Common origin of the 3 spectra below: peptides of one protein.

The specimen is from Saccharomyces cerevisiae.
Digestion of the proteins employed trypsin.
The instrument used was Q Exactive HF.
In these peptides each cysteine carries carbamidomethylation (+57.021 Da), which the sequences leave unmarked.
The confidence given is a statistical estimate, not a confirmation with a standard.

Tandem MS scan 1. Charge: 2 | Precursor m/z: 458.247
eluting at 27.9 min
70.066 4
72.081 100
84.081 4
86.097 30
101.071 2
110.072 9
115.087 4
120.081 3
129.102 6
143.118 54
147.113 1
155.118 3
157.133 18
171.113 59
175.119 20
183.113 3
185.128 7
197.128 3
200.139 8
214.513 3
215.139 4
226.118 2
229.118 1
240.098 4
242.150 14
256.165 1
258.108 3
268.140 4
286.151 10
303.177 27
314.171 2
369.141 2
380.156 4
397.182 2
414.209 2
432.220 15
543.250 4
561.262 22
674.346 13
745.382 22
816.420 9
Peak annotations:
175.119	y1 +R
303.177	y2 +Q
432.220	y3 +E
561.262	y4 +E
674.346	y5 +L
745.382	y6 +A
816.420	y7 +A
171.113	b2 +VA
242.150	b3 +A
286.151	y2-NH3
414.209	y3-H2O
543.250	y4-H2O
143.118	a2
157.133	internal-AL-CO
185.128	internal-AL
240.098	internal-EQ-H2O
256.165	internal-AAL
258.108	internal-EQ
314.171	internal-ALE
72.081	imm. V
86.097	imm. L/I
101.071	imm. Q
Proposed peptide: VAALEEQR
ID confidence: secure

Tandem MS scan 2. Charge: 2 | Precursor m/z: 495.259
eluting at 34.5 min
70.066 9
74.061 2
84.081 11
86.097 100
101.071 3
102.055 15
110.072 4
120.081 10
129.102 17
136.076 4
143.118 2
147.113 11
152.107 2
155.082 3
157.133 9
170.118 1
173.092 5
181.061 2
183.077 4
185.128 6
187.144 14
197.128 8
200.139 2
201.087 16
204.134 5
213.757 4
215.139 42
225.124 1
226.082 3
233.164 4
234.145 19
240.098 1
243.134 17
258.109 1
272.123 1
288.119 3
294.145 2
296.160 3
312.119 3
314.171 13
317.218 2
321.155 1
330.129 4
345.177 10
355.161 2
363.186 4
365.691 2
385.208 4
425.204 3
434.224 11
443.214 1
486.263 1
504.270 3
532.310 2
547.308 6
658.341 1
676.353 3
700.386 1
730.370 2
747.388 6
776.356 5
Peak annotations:
147.113	y1 +K
234.145	y2 +S
363.186	y3 +E
434.224	y4 +A
547.308	y5 +L
676.353	y6 +E
747.388	y7 +A
243.134	b2 +LE
314.171	b3 +A
443.214	b4 +E
129.102	y1-H2O
345.177	y3-H2O
658.341	y6-H2O
225.124	b2-H2O
296.160	b3-H2O
425.204	b4-H2O
215.139	a2
157.133	internal-LA-CO
173.092	internal-EA-CO
183.077	internal-EA-H2O
185.128	internal-LA
201.087	internal-EA
288.119	internal-AES
312.119	internal-EAE-H2O
330.129	internal-EAE
385.208	internal-AELA
84.081	imm. K-NH3
86.097	imm. L/I
102.055	imm. E
Proposed peptide: LEAELAESK
ID confidence: secure

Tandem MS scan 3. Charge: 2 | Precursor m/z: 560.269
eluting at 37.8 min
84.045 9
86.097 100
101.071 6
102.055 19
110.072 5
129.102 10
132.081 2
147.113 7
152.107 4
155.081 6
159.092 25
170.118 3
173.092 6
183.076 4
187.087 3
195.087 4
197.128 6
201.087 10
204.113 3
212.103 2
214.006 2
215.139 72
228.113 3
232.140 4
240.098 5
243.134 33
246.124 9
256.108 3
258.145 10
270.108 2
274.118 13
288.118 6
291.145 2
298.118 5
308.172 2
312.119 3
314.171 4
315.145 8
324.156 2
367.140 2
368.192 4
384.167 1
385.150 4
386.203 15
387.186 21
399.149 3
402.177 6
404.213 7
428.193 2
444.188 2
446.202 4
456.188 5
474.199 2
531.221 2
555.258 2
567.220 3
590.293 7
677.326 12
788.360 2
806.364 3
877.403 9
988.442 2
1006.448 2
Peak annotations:
147.113	y1 +K
404.213	y3 +QE
590.293	y4 +W
677.326	y5 +S
806.364	y6 +E
877.403	y7 +A
1006.448	y8 +E
243.134	b2 +LE
314.171	b3 +A
129.102	y1-H2O
258.145	y2-H2O
386.203	y3-H2O
387.186	y3-NH3
788.360	y6-H2O
988.442	y8-H2O
215.139	a2
173.092	internal-EA-CO
183.076	internal-EA-H2O
201.087	internal-EA
246.124	internal-SW-CO
256.108	internal-SW-H2O
270.108	internal-AES-H2O
274.118	internal-SW
288.118	internal-AES
315.145	internal-WQ
384.167	internal-SWQ-H2O
402.177	internal-SWQ
444.188	internal-WQE
474.199	internal-AESW
531.221	internal-ESWQ
84.045	imm. E-H2O
86.097	imm. L/I
101.071	imm. Q
102.055	imm. E
159.092	imm. W
Proposed peptide: LEAESWQEK
ID confidence: secure

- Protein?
  Tropomyosin-1 (TPM1, P17536).

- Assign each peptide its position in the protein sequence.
  LEAESWQEK (13-21), LEAELAESK (98-106), VAALEEQR (161-168).

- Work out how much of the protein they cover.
  Together they cover 26 out of 199 residues (13%).